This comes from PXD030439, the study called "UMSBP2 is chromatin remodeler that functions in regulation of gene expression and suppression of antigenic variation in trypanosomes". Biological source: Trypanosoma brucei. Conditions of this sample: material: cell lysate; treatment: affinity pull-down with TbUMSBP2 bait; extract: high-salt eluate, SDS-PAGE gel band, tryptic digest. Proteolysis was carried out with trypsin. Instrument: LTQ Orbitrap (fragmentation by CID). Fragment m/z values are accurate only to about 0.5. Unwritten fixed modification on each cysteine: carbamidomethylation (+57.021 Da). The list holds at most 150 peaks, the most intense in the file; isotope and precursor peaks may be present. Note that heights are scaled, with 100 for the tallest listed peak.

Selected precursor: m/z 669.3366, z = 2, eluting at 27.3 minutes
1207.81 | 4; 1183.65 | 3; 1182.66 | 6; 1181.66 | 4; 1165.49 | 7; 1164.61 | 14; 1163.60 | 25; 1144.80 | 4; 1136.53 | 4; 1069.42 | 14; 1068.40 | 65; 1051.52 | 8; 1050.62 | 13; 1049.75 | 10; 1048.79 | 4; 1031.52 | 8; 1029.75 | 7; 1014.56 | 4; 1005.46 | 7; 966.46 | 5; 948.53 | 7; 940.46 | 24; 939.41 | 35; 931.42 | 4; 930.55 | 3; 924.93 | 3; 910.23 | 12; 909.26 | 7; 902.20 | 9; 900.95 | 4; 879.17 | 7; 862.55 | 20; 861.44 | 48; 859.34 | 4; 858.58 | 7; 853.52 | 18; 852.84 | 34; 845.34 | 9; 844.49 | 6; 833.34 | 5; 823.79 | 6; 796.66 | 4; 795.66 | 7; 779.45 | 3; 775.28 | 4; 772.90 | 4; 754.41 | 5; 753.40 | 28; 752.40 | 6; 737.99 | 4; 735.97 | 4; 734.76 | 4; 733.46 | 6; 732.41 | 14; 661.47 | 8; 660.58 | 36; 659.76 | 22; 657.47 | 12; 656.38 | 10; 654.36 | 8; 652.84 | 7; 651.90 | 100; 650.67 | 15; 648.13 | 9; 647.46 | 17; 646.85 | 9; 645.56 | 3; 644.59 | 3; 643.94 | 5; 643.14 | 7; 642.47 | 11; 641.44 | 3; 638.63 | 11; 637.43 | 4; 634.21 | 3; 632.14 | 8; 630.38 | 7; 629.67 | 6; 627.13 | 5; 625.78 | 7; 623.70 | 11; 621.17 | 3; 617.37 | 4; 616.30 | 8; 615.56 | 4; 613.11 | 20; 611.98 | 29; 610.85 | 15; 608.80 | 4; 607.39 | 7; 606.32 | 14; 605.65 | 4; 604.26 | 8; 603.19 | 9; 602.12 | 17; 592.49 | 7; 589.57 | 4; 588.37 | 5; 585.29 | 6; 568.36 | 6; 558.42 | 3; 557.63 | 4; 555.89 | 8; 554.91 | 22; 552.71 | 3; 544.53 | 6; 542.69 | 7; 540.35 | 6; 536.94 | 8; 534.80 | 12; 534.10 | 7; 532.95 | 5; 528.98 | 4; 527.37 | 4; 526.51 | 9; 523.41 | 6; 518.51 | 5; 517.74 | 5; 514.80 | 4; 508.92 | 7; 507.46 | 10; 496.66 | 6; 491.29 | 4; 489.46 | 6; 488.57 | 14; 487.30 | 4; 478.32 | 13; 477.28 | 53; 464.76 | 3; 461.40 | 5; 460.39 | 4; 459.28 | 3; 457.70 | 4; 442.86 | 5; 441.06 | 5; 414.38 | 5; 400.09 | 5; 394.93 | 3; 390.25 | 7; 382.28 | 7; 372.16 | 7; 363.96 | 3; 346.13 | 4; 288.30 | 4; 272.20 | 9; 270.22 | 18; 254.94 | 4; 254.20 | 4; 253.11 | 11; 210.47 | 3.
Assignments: 390.25 is y4 | 477.28 is y5 +S | 606.32 is y6 +E | 753.40 is y7 +F | 939.41 is y8 +W | 1068.40 is y9 +E | 534.80 is y9^2 | 270.22 is b2 +LR | 585.29 is b4 +EW | 732.41 is b5 +F | 861.44 is b6 +E | 948.53 is b7 +S | 1163.60 is b10 +TGG | 272.20 is y3-17 | 459.28 is y5-18 | 253.11 is b2-17 | 382.28 is b3-17 | 568.36 is b4-17 | 930.55 is b7-18 | 931.42 is b7-17 | 1031.52 is b8-18 | 660.58 is p-18^2 | 478.32 is y5 M+1 | 607.39 is y6 M+1 | 733.46 is b5 M+1 | 754.41 is y7 M+1 | 862.55 is b6 M+1 | 940.46 is y8 M+1 | 1069.42 is y9 M+1 | 1164.61 is b10 M+1
What it could be:
1. LREWFESTGGR, near certain, 99%
PTMs: none; Chemical formula: C59H88N18O18; Error: +4.7 ppm; Explained intensity: 36%; Bond coverage: 7 of 10; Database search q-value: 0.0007; Protein match: Replication protein A subunit (Tb11.01.0870, Q384B5); Position in protein: 238-248; Taxon: Trypanosoma brucei; Observed mass: 1336.659 Da; Residues the ladder does not order: L1-R2, T8-G10